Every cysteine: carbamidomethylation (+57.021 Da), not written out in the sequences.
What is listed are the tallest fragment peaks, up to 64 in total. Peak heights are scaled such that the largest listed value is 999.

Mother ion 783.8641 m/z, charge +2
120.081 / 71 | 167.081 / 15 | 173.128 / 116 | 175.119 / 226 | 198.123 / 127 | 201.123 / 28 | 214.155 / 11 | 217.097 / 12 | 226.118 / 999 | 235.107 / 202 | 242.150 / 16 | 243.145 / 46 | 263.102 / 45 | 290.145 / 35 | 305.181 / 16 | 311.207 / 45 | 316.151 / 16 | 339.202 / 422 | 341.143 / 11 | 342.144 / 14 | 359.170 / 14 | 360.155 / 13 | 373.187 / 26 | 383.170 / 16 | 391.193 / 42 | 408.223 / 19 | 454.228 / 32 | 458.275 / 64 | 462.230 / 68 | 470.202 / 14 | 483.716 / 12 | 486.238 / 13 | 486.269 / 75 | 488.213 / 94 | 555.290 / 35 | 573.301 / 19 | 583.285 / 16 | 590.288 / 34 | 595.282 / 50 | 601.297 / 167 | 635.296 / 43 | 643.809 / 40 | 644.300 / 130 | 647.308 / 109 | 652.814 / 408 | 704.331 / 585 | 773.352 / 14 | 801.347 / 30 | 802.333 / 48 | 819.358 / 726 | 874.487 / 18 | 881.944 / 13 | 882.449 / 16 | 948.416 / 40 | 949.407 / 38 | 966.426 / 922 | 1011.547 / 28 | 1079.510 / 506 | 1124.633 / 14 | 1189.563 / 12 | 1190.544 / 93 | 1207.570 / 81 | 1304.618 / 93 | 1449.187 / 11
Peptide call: DFPQLFN[Deamidated]GGQATDR
Estimated probability: 99%
Calculated mass: 1565.7110 Da
Mass error: +1.7 ppm
Share of listed intensity explained: 91%
Cleavages seen: 12 of 13
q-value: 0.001
From protein: Dolichyl-diphosphooligosaccharide--protein glycosyltransferase subunit STT3 (STT3, P39007)
Position in protein: 636-649
Assignments: 175.12 = y1 +R | 290.15 = y2 +D | 391.19 = y3 +T | 462.23 = y4 +A | 590.29 = y5 +Q | 647.31 = y6 +G | 704.33 = y7 +G | 819.36 = y8 +N[Deamidated] | 966.43 = y9 +F | 483.72 = y9++ | 1079.51 = y10 +L | 1207.57 = y11 +Q | 1304.62 = y12 +P | 652.81 = y12++ | 263.10 = b2 +DF | 360.16 = b3 +P | 488.21 = b4 +Q | 601.30 = b5 +L | 801.35 = y8-H2O | 802.33 = y8-NH3 | 948.42 = y9-H2O | 949.41 = y9-NH3 | 1189.56 = y11-H2O | 1190.54 = y11-NH3 | 595.28 = y11-H2O++ | 643.81 = y12-H2O++ | 644.30 = y12-NH3++ | 342.14 = b3-H2O | 470.20 = b4-H2O | 583.29 = b5-H2O | 235.11 = a2 | 573.30 = a5 | 198.12 = internal PQ-CO | 214.16 = internal QL-CO | 226.12 = internal PQ | 242.15 = internal QL | 339.20 = internal PQL | 373.19 = internal FPQ | 486.27 = internal FPQL | 120.08 = imm F

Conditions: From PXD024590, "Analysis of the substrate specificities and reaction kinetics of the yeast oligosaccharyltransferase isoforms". The sample analysed here came from Saccharomyces cerevisiae. The sample: strain: BY4742 derivative; material: purified oligosaccharyltransferase complex; genotype: OST3 complex only (ost6 deletion, OST3 overexpression, OST4-1D4 tag); extract: tryptic peptides, EndoH deglycosylated. Enzyme used for proteolysis: trypsin. The peptide ions were fragmented by HCD; the mass spectrometer was Q Exactive.